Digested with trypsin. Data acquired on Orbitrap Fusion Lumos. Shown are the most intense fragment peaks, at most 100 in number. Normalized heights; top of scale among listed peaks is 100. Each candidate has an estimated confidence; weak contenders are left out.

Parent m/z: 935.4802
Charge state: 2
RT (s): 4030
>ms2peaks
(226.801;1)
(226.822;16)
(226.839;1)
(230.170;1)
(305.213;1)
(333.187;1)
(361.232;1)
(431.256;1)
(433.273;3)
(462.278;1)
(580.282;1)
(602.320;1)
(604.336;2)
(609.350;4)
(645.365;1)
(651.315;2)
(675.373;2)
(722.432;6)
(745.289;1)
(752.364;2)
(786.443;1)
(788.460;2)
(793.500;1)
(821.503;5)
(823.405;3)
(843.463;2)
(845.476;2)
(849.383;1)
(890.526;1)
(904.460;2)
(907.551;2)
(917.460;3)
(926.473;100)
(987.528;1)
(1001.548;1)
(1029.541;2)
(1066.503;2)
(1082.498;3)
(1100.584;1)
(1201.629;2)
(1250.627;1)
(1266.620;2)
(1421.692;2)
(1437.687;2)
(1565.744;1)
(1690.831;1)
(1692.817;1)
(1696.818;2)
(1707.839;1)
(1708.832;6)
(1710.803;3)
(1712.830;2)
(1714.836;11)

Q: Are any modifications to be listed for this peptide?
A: Yes, the following: a TMTpro tag on the N-terminus and oxidation on W7.

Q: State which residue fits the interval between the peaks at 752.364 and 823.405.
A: Gap: 71.041 | Match: alanine (A) | Residue mass: 71.037

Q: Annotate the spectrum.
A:
- 580.282: y6
- 651.315: y7 +A
- 752.364: y8 +T
- 823.405: y9 +A
- 1082.498: y11 +GW(ox)
- 1266.620: y13 +AL
- 1437.687: y15 +GN
- 433.273: b1 +(tmtpro)-Q
- 604.336: b3 +GN
- 675.373: b4 +A
- 788.460: b5 +L
- 845.476: b6 +G
- 1029.541: b7-H2O
- 1100.584: b8-H2O
- 1201.629: b9-H2O
- 926.473: p-H2O^2
- 305.213: whole tag

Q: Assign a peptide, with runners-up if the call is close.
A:
- (tmtpro)-QGNALGW(ox)ATAGGSGFR [90%]